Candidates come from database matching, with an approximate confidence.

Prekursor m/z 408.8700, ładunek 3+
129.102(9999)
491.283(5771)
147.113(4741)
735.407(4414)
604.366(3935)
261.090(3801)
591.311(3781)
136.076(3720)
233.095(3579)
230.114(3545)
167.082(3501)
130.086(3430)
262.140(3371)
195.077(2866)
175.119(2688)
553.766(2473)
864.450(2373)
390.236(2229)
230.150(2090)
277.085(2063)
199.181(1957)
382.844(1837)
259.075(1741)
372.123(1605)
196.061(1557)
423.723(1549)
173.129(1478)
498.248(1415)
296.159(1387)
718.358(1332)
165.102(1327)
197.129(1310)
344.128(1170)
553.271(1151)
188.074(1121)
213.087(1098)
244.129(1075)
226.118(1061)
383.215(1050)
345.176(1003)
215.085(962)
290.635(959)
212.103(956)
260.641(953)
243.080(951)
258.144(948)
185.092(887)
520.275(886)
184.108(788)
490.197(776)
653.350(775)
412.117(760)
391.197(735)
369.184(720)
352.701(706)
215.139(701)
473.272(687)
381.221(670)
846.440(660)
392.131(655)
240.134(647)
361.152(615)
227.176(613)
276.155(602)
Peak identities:
y1	147.11
y2	262.14
y3	390.24
y4	491.28
y5	604.37
y6	735.41
y7	864.45
y8++	498.25
b2	230.11
b3	361.15
b4	490.20
y1-H2O	129.10
y1-NH3	130.09
y2-H2O	244.13
y4-H2O	473.27
y7-H2O	846.44
y7-H2O++	423.72
y9-H2O++	553.27
y9-NH3++	553.77
b2-H2O	212.10
b2-NH3	213.09
b3-NH3	344.13
internal TKD	345.18
internal MEM	392.13
Putative IDs:
* TQMEMLTKDK: secure, 99%
Mods: none; Precursor error: -0.7 ppm; Backbone bonds with an ion: 8 of 9; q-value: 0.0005; Protein's organism: Homo sapiens; Measured neutral mass: 1223.588 Da

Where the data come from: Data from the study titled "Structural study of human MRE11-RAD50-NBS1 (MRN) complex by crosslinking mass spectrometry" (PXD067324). Origin (species): Homo sapiens. Crosslinking mass spectrometry of purified recombinant human MRE11-RAD50-NBS1 (MRN) complex bound to DNA in the presence of ATM, to support cryo-EM structural models of DNA end sensing. One crosslinked gel sample was injected twice with two stepped collision energy settings. Sample details: material: purified recombinant MRN complex with ATM and DNA; strain: Expi293F (expression host); treatment: BS3 crosslinking with 80 bp dsDNA, ATP and ATM; extract: in-gel trypsin digest. Digestion was done with trypsin. Acquisition instrument: Orbitrap Exploris 480. Fragments with a clear isotope pattern were recalculated as singly charged ions.